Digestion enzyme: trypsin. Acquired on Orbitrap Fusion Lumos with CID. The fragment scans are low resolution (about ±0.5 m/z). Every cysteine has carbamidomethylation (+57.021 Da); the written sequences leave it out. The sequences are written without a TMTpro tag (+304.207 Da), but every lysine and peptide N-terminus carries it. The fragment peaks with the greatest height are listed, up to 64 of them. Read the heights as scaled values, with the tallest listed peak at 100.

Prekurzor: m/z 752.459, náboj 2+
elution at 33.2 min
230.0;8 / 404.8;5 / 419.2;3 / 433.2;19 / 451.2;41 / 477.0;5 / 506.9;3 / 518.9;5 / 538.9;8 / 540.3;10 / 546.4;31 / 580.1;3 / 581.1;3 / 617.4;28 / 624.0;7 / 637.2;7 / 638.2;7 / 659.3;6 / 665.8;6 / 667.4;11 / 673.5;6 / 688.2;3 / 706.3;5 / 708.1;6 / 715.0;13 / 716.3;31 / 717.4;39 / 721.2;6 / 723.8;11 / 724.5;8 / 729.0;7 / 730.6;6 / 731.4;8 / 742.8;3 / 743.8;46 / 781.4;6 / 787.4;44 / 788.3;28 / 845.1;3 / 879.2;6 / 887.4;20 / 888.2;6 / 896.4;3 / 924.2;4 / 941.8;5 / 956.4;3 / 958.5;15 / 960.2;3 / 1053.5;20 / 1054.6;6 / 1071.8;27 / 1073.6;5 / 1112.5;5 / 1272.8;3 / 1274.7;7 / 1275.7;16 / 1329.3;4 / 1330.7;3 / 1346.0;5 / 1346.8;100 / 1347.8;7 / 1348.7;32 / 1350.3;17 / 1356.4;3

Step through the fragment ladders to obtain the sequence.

The uncharged mass of the precursor at m/z 752.459 (2+) is 1502.903 Da.

Reading from the C-terminal end, the y series starts at water plus a proton (19.018):
y1 451.2: +432.2 = K(+304.21)
y3 717.4: +266.2 = a gap (could be E + H, in either order)
y5 887.4: +170.0 = a gap (could be A + V, or G + L/I, in either order)
y6 958.5: +71.1 = A
y7 1071.8: +113.3 = L/I
MH+ minus the last y ion: 432.1 = Q with the terminal +304.21

b series, read from the N-terminus, starting from a proton (1.007):
b1 433.2: +432.2 = Q with the terminal +304.21
b2 546.4: +113.2 = L/I
b3 617.4: +71.0 = A
b4 716.3: +98.9 = V
b5 787.4: +71.1 = A
b7 1053.5: +266.1 = a gap (could be E + H, in either order)
Final b -> MH+ less water: 432.4 = K(+304.21)

Putting the steps together: QLAVA{266.1}K. This is not a full sequence. L stands for leucine or isoleucine, which have the same mass.

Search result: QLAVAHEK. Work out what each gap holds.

266.1 Da is HE, whose residues add up to 266.102.
The whole peptide comes to 1502.907 Da, against 1502.903 measured.

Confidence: high
Fragment matches: 451.2 is y1, 717.4 is y3, 887.4 is y5, 958.5 is y6, 1071.8 is y7, 433.2 is b1, 546.4 is b2, 617.4 is b3, 716.3 is b4, 787.4 is b5, 1053.5 is b7, 743.8 is precursor-H2O(2+)